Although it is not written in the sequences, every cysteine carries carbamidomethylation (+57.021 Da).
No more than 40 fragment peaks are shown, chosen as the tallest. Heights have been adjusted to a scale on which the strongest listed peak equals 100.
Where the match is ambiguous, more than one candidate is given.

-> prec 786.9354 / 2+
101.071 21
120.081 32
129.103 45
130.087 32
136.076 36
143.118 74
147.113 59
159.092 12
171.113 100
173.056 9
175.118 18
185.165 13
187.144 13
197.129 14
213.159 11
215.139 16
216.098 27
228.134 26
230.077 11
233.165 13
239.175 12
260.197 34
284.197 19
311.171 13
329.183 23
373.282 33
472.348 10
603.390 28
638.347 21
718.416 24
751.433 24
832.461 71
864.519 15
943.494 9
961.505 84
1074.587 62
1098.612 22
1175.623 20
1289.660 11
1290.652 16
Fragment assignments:
| m/z | ion |
|---|---|
| 147.113 | y1 |
| 260.197 | y2 |
| 373.282 | y3 |
| 472.348 | y4 |
| 603.390 | y5 |
| 718.416 | y6 |
| 832.461 | y7 |
| 961.505 | y8 |
| 1074.587 | y9 |
| 171.113 | b2 |
| 284.197 | b3 |
| 129.103 | y1-H2O |
| 130.087 | y1-NH3 |
| 943.494 | y8-H2O |
| 143.118 | a2 |
| 185.165 | internal VL-CO |
| 187.144 | internal TL-CO |
| 197.129 | internal TL-H2O |
| 213.159 | internal VL |
| 215.139 | internal TL |
| 216.098 | internal NT |
| 228.134 | internal LN |
| 230.077 | internal NN[+0.9840] |
| 311.171 | internal LNT-H2O |
| 329.183 | internal LNT |
ID: AVLNTLENN[+0.9840]MVLLK
P(correct): 95%
Modifications: deamidation on N9
Formula: C69H121N17O22S
Monoisotopic mass: 1571.8593 Da
Mass error: -1.9 ppm
Explained intensity: 75%
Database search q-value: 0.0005
Protein's organism: Trypanosoma brucei

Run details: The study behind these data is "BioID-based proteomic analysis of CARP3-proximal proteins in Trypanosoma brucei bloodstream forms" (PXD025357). The sample under study is from Trypanosoma brucei. Recorded for this sample: material: cells; time: bloodstream form. Protein digestion was performed with trypsin. The measurements were made on Q Exactive. Multiply charged fragments may be listed at their singly charged m/z, since the data were charge-deconvoluted.